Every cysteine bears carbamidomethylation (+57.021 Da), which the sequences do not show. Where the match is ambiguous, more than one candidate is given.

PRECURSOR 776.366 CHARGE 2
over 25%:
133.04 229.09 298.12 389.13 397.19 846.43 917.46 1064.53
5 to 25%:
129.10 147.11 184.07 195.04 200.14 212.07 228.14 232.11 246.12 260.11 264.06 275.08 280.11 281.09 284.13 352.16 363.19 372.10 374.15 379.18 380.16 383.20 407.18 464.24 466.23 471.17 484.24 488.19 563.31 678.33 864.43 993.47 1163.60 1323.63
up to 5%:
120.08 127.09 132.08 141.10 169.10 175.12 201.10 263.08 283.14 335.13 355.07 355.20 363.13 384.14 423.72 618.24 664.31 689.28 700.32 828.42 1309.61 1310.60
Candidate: NNCVFAPADVTSEK [almost certain, 99%]
Mods: only the fixed ones
Molecular formula: C65H102N18O24S
Calculated mass: 1550.7035 Da
Protein match: 3-hydroxyacyl-CoA dehydrogenase type-2 (HSD17B10, Q99714)
Protein positions: 56-69
Taxon: Homo sapiens
Neutral mass: 1550.717 Da
Stretches of unproven order: P7-A8, S12-E13
Interpreted peaks:
846.43  y8
1064.53  y10
389.13  b3
229.09  b2
917.46  y9
133.04  immonium C(cam)
212.07  b2-17
464.24  y4
372.10  b3-17
1163.60  y11
232.11  int CV-28
563.31  y5
284.13  int PAD
129.10  y1-18
260.11  int CV
488.19  b4
471.17  b4-17
363.19  y3
678.33  y6
383.20  int PADV
407.18  int CVF
147.11  y1
374.15  int NCV
275.08  int NC
484.24  int PADVT
1323.63  y12
828.42  y8-18
201.10  a2
120.08  immonium F
169.10  int AP
141.10  int AP-28
689.28  b6-17
423.72  y8^2
618.24  b5-17

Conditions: Taxonomy: Homo sapiens. Recorded for this sample: method: Q Exactive, LC-MS/MS. Fragmentation method: HCD.